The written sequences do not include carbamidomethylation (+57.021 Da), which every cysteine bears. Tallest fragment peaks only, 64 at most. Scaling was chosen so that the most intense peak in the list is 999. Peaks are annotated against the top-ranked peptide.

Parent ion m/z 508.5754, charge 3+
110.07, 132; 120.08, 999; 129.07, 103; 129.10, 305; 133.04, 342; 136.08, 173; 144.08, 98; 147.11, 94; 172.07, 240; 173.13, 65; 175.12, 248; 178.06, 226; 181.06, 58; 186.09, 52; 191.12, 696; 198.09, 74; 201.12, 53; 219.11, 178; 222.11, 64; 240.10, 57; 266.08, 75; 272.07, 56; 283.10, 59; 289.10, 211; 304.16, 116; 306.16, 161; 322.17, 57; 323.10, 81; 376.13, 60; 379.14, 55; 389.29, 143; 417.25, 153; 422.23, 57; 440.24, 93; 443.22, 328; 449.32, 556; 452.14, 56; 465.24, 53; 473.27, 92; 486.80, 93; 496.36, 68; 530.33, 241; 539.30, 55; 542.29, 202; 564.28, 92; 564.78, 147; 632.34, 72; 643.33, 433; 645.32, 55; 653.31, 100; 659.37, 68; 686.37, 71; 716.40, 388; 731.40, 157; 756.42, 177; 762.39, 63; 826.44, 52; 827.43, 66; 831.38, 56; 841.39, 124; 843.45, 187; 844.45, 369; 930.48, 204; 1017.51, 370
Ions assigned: y1 +R = 175.12, y2 +M = 306.16, y3 +H = 443.22, y3++ = 222.11, y4 +V = 542.29, y5 +T = 643.33, y5++ = 322.17, y6 +L = 756.42, y7 +S = 843.45, y7++ = 422.23, y8 +S = 930.48, y9 +S = 1017.51, y11++ +CQ = 653.31, b2 +AF = 219.11, b3 +C = 379.14, y10-H2O++ = 564.28, y10-NH3++ = 564.78, a2 = 191.12, internal SL-CO = 173.13, internal SL = 201.12, internal CQ = 289.10, internal CQS = 376.13, imm. H = 110.07, imm. F = 120.08, imm. C(cam) = 133.04
Top candidate: AFCQSSSLTVHMR
Confidence: high, 99%
Close rivals: n/a
Elemental formula: C63H102N20O20S2; Monoisotopic mass: 1522.7021 Da; Precursor mass error: +1.5 ppm; Share of listed intensity explained: 53%; Source protein: Zinc finger protein 260 (ZNF260, Q3ZCT1); Observed mass: 1522.704 Da; Stretches of unproven order: A1-F2

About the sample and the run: organism=Homo sapiens. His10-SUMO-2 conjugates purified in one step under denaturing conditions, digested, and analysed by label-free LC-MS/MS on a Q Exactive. The sample: strain: U2OS; treatment: untreated; time: 0 h; extract: His10-SUMO-2 conjugate purification (denaturing). For digestion, trypsin was used. Fragmentation was done with HCD.